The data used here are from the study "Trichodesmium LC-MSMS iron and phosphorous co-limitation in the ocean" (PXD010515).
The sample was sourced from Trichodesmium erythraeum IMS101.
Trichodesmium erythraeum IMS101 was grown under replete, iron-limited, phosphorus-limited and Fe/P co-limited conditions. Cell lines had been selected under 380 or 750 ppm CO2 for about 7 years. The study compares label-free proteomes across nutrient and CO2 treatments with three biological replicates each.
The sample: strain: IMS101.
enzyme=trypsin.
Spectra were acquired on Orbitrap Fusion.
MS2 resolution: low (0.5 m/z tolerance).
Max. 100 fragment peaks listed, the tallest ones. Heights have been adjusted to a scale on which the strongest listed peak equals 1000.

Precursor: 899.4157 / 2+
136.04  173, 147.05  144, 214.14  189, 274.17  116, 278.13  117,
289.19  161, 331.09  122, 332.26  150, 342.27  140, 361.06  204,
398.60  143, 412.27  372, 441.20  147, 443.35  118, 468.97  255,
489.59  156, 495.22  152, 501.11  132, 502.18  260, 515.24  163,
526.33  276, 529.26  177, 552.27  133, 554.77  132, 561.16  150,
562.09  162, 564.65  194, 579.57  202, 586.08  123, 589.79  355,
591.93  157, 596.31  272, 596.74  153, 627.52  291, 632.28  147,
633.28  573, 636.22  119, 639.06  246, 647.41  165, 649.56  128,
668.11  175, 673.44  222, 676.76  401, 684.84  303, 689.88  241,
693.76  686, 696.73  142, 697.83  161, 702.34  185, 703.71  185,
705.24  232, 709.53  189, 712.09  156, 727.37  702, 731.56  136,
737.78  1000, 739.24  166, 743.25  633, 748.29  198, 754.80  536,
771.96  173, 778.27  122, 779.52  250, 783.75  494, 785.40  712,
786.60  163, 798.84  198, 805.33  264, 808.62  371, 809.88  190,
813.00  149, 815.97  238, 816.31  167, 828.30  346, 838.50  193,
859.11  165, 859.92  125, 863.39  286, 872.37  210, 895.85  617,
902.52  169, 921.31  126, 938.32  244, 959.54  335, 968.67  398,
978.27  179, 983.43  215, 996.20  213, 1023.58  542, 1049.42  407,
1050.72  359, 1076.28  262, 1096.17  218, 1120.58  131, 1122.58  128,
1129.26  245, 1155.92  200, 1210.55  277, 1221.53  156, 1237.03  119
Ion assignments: imm(Y) at 136.04 | b2 at 214.14 | y2 at 289.19 | y6 at 633.28 | y7 at 748.29 | y8 at 863.39 | y9 at 978.27 | y10 at 1049.42 | y11 at 1120.58 | y12 at 1221.53
What it could be:
* VNISYTAADDN[Deamidated]GSISNR (probable, 90%)
Formula: C73H116N22O31
Calculated mass: 1796.8177 Da
Bond coverage: 9 of 16
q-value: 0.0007
Species: Trichodesmium erythraeum
Precursor neutral mass: 1796.817 Da
Residues the ladder does not order: V1-N2, I3-Y5, G12-S15, N16-R17